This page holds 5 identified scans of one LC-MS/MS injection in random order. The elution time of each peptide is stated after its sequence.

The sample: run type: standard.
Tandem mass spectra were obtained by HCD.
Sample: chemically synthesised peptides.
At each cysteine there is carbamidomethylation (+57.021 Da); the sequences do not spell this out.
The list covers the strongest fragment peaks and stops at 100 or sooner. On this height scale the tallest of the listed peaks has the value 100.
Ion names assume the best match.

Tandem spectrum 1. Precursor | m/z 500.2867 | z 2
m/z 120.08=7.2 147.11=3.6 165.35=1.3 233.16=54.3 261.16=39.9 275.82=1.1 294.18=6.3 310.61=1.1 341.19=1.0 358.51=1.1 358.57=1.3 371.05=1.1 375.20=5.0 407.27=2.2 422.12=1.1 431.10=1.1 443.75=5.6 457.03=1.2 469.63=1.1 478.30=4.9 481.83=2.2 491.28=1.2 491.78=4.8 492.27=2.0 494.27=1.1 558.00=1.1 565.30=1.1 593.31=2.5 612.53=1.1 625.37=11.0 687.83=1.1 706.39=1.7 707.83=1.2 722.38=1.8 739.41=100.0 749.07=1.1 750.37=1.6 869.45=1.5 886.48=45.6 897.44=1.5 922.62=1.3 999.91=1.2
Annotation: y1 +K (147.11) | y2 +F (294.18) | y3 +I (407.27) | y4 +A (478.30) | y5 +F (625.37) | y6 +N (739.41) | y7 +F (886.48) | y7^2 (443.75) | b2 +IF (261.16) | b3 +N (375.20) | b5 +FA (593.31) | b6 +I (706.39) | y6-NH3 (722.38) | y7-NH3 (869.45) | a2 (233.16) | precursor-H2O^2 (491.28) | imm(F) (120.08)
Leading candidate: IFNFAIFK
Est. probability: 0.99
Elution time: 53.2 minutes

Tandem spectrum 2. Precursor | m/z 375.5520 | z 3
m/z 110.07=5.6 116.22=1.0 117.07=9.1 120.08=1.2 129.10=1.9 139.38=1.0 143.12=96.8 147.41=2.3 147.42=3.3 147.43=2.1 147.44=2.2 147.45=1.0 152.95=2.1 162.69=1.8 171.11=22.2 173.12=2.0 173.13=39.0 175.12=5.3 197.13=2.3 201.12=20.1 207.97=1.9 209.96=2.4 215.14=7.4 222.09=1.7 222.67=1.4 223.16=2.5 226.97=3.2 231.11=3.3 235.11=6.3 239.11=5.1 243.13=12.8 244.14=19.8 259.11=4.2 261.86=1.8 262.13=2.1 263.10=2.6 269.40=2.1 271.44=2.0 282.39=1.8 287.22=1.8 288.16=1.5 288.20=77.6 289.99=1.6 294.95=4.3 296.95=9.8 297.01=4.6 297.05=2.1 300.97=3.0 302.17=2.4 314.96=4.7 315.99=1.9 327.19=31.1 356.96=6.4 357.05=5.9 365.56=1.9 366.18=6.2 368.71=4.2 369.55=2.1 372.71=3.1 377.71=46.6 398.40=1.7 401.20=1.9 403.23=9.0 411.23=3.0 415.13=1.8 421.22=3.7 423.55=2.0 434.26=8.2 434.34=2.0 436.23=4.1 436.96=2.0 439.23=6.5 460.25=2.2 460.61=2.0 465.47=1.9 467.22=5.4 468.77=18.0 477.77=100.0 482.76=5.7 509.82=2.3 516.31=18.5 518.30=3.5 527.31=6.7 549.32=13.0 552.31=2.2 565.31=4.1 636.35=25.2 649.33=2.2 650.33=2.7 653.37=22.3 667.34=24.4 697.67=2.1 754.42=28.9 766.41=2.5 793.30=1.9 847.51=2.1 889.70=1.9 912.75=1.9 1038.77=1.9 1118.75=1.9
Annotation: y1 +R (175.12) | y2 +L (288.20) | y3 +D (403.23) | y4 +L (516.31) | y5 +H (653.37) | y5^2 (327.19) | y6 +T (754.42) | y6^2 (377.71) | y7^2 +L (434.26) | y8^2 +S (477.77) | y9^2 +V (527.31) | b2 +AV (171.11) | y5-NH3 (636.35) | y6-H2O^2 (368.71) | y8-H2O^2 (468.77) | y9-H2O^2 (518.30) | a2 (143.12) | precursor-H2O^3 (369.55) | int. SL-CO (173.13) | int. LT-H2O (197.13) | int. SL (201.12) | int. LT (215.14) | int. TH (239.11) | int. SLT (302.17) | int. HLD (366.18) | int. SLTH (439.23) | int. THLD (467.22) | imm(H) (110.07)
Leading candidate: AVSLTHLDLR
Est. probability: 0.99
Elution time: 36.2 minutes

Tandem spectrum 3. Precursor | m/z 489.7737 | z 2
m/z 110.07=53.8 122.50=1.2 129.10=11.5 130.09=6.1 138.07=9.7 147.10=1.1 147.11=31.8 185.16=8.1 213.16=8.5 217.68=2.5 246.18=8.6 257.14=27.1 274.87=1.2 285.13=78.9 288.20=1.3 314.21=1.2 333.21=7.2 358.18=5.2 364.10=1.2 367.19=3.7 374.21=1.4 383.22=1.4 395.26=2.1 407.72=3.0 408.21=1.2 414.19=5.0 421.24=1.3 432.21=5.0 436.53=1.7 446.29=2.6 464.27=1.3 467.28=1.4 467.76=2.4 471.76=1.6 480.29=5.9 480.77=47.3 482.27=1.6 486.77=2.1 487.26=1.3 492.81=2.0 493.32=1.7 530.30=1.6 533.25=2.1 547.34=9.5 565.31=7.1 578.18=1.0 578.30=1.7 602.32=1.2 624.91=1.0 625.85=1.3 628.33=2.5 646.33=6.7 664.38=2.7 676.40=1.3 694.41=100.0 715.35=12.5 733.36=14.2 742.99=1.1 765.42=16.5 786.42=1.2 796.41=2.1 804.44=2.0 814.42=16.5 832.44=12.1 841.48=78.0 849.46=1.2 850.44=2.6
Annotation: y1 +K (147.11) | y2 +V (246.18) | y3 +S (333.21) | y4 +L (446.29) | y5 +T (547.34) | y6 +F (694.41) | y7 +F (841.48) | y7^2 (421.24) | b2 +HF (285.13) | b3 +F (432.21) | b4 +T (533.25) | b5 +L (646.33) | b6 +S (733.36) | b6^2 (367.19) | b7 +V (832.44) | y1-H2O (129.10) | y1-NH3 (130.09) | y6-H2O (676.40) | b3-H2O (414.19) | b5-H2O (628.33) | b6-H2O (715.35) | b6-H2O^2 (358.18) | b7-H2O (814.42) | b7-H2O^2 (407.72) | a2 (257.14) | a7 (804.44) | precursor-H2O^2 (480.77) | imm(H) (110.07)
Leading candidate: HFFTLSVK
Est. probability: 0.99
Elution time: 37.2 minutes

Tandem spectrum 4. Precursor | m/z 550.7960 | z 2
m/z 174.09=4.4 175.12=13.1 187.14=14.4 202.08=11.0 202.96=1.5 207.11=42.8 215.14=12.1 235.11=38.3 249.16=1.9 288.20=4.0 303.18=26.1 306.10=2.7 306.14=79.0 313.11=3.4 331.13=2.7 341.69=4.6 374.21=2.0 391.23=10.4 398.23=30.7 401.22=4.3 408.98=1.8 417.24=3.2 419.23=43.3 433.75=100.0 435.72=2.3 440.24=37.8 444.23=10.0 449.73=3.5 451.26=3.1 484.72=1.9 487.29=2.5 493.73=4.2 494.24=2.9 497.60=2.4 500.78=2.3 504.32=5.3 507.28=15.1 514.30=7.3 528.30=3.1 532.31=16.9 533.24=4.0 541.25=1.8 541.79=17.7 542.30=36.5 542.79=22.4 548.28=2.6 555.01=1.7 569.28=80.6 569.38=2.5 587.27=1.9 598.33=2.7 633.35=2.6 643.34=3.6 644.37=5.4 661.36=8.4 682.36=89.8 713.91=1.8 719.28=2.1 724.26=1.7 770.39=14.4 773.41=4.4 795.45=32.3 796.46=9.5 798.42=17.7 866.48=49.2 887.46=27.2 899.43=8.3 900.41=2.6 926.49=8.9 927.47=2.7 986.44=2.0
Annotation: y1 +R (175.12) | y2 +Q (303.18) | y3 +H (440.24) | y4 +E (569.28) | y5 +L (682.36) | y5^2 (341.69) | y6 +L (795.45) | y6^2 (398.23) | y7 +A (866.48) | y7^2 (433.75) | y8^2 +F (507.28) | b2 +SF (235.11) | b3 +A (306.14) | b4 +L (419.23) | b5 +L (532.31) | b6 +E (661.36) | b7 +H (798.42) | b4-H2O (401.22) | b5-H2O (514.30) | b6-H2O (643.34) | a2 (207.11) | a4 (391.23) | a5 (504.32) | precursor-H2O^2 (541.79)
Leading candidate: SFALLEHQR
Est. probability: 0.99
Elution time: 31.8 minutes

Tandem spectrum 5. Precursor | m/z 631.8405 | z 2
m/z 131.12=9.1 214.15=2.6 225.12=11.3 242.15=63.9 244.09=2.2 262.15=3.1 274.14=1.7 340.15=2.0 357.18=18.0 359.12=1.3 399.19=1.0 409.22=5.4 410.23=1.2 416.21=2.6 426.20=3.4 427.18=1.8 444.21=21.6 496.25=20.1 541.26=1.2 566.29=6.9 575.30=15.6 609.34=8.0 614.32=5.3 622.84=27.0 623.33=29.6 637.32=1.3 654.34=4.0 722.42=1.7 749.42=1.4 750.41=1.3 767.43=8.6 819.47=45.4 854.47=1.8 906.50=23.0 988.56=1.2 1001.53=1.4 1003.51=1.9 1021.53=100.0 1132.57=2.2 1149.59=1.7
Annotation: y2 +SR (262.15) | y3 +F (409.22) | y4 +S (496.25) | y5 +L (609.34) | y6 +L (722.42) | y7 +P (819.47) | y7^2 (410.23) | y8 +S (906.50) | y9 +D (1021.53) | y10 +Q (1149.59) | y10^2 (575.30) | b2 +LQ (242.15) | b3 +D (357.18) | b4 +S (444.21) | b5 +P (541.26) | b6 +L (654.34) | b7 +L (767.43) | b8 +S (854.47) | b9 +F (1001.53) | y10-NH3 (1132.57) | y10-H2O^2 (566.29) | b2-NH3 (225.12) | b3-NH3 (340.15) | b4-H2O (426.20) | b4-NH3 (427.18) | b6-NH3 (637.32) | b7-H2O (749.42) | a2 (214.15) | a4 (416.21) | precursor-H2O^2 (622.84) | precursor-NH3^2 (623.33) | int. QD (244.09)
Leading candidate: LQDSPLLSFSR
Est. probability: 0.99
Elution time: 43.3 minutes